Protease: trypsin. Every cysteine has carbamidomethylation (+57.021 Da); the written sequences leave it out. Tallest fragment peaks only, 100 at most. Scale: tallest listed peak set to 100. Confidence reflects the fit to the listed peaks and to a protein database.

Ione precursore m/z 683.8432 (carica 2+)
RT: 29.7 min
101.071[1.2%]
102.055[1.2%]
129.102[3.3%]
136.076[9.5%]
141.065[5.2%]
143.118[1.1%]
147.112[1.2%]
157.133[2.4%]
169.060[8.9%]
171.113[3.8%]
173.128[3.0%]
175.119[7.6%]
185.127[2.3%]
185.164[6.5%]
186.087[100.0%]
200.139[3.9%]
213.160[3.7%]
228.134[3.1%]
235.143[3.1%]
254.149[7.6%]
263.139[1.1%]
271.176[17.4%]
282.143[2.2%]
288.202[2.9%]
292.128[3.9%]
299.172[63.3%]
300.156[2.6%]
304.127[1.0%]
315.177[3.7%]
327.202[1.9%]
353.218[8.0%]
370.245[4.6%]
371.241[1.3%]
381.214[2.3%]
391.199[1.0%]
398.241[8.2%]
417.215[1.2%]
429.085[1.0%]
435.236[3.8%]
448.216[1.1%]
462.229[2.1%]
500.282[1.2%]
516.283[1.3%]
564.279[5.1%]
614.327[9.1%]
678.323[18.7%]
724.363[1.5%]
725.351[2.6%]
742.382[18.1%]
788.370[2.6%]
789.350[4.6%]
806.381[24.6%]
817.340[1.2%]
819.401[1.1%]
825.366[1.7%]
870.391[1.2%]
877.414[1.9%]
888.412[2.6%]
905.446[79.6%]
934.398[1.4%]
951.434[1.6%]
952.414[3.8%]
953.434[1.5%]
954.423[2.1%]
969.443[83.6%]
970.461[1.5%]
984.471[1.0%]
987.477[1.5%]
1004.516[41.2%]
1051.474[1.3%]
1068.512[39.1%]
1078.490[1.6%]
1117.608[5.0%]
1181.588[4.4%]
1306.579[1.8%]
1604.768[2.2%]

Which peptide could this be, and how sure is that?
1) ANIVYQNEM(ox)IR	0.99

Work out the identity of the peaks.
{"101.071": "Q immonium", "102.055": "E immonium", "136.076": "Y immonium", "169.060": "b2-NH3", "175.119": "y1", "185.164": "int IV-CO", "186.087": "b2", "200.139": "int NI-CO", "213.160": "int IV", "228.134": "int NI", "235.143": "int VY-CO", "263.139": "int VY", "271.176": "a3", "282.143": "b3-NH3", "288.202": "y2", "292.128": "int YQ", "299.172": "b3", "327.202": "int NIV", "370.245": "a4", "371.241": "y3-CH4SO", "381.214": "b4-NH3", "391.199": "int VYQ", "398.241": "b4", "435.236": "y3", "500.282": "y4-CH4SO", "564.279": "y4", "614.327": "y5-CH4SO", "678.323": "y5", "742.382": "y6-CH4SO", "788.370": "y6-H2O", "789.350": "y6-NH3", "806.381": "y6", "905.446": "y7-CH4SO", "951.434": "y7-H2O", "952.414": "y7-NH3", "969.443": "y7", "1004.516": "y8-CH4SO", "1068.512": "y8", "1181.588": "y9"}

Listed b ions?
b2, b3 and b4.